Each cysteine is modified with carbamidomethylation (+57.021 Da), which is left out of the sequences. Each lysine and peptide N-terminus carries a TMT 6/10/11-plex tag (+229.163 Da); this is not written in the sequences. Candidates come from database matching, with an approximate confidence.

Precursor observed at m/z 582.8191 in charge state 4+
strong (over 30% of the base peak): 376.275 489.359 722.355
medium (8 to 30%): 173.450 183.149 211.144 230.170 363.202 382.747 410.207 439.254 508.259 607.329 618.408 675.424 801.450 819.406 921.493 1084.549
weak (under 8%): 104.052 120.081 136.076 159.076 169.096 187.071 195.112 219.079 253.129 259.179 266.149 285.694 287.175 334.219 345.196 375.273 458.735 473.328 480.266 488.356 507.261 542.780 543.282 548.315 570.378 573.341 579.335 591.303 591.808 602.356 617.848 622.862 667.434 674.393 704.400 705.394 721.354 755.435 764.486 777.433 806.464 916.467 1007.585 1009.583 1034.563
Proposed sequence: DYVDPPPAPLLDMGELK, confident
Molecular formula: C101[13C]8H172N20[15N]2O31S
Theoretical neutral mass: 2327.2489 Da
Precursor mass error: -0.7 ppm
Intensity explained: 73%
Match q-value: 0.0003
From protein: Aquaporin PIP2-7 (PIP2-7, P93004)
Protein's organism: Arabidopsis thaliana
Explained peaks:
104.052	imm(M)
136.076	imm(Y)
159.076	int GE-CO
169.096	int PA
183.149	int PL-CO
187.071	int GE
195.112	int PP
211.144	int PL
230.170	tag ion
266.149	int PPA
345.196	b(1)
363.202	int PPPA
376.275	y(1)
439.254	int PLLD
480.266	a(2)
489.359	y(2)
508.259	b(2)
573.341	int PPPAPL
579.335	a(3)
607.329	b(3)
618.408	y(3)
622.862	y(9)^2
675.424	y(4)
722.355	b(4)
755.435	y(12)^2
806.464	y(5)
819.406	b(5)
916.467	b(6)
921.493	y(6)
1034.563	y(7)
1084.549	b(8)

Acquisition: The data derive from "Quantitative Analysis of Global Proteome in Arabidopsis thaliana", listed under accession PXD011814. The sample material stems from Arabidopsis thaliana. Conditions of this sample: material: seedling. For digestion, trypsin was used. Fragmentation was carried out by HCD, with Q Exactive as the instrument.